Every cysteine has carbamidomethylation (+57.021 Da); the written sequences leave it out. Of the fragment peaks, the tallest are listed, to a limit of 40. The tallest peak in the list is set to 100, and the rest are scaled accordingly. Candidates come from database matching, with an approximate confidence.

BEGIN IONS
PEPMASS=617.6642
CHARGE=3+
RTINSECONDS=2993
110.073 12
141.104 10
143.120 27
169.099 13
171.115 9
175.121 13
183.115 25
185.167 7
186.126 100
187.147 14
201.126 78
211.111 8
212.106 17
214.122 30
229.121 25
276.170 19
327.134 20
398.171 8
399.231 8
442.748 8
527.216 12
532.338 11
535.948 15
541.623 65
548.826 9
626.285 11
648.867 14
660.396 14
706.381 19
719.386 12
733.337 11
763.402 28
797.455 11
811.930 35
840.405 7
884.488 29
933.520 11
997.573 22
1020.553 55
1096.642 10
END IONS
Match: EVPNDAEVISHQMLLR (almost certain)
PTMs: none | Elemental formula: C79H131N23O26S | Calculated mass: 1849.9356 Da | Matched intensity: 57% | Neutral mass: 1849.971 Da
Peaks accounted for: 110.073 immonium H, 175.121 y1, 201.126 a2, 211.111 b2-H2O, 212.106 internal PN, 229.121 b2, 327.134 internal PND, 398.171 internal PNDA, 399.231 y6^2, 442.748 y7^2, 527.216 internal PNDAE, 532.338 y4, 541.623 y14^3, 548.826 y9^2, 626.285 b6, 648.867 y11^2, 660.396 y5, 706.381 y12^2, 763.402 y13^2, 797.455 y6, 811.930 y14^2, 884.488 y7, 997.573 y8, 1096.642 y9

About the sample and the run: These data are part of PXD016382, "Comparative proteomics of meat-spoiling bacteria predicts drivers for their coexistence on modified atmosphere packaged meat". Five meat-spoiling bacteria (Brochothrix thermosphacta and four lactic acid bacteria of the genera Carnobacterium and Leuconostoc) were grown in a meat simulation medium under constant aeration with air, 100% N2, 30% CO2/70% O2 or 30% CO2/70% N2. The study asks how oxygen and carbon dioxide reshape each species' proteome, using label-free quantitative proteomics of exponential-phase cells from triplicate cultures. Protease used: trypsin. Which instrument and fragmentation? Q Exactive HF-X and HCD.